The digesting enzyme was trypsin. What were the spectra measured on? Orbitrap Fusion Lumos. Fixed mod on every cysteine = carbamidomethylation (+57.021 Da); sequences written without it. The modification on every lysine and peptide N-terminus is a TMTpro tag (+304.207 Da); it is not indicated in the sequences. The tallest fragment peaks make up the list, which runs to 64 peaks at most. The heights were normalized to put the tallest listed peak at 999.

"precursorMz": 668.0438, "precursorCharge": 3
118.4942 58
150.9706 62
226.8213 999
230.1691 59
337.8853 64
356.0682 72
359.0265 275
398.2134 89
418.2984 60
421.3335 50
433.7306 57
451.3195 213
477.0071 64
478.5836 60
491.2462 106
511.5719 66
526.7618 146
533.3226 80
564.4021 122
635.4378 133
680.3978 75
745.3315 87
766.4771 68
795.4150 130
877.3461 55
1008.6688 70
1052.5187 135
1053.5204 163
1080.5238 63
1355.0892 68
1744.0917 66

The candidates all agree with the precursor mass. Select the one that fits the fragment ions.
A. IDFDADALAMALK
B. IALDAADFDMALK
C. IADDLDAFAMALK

Answer: A

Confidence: secure, 99%
Peak annotations: 418.2984 b1+; 451.3195 y1+; 533.3226 b2+; 564.4021 y2+; 635.4378 y3+; 680.3978 b3+; 766.4771 y4+; 795.4150 b4+; 1052.5187 b7+; 1053.5204 b7+ isotope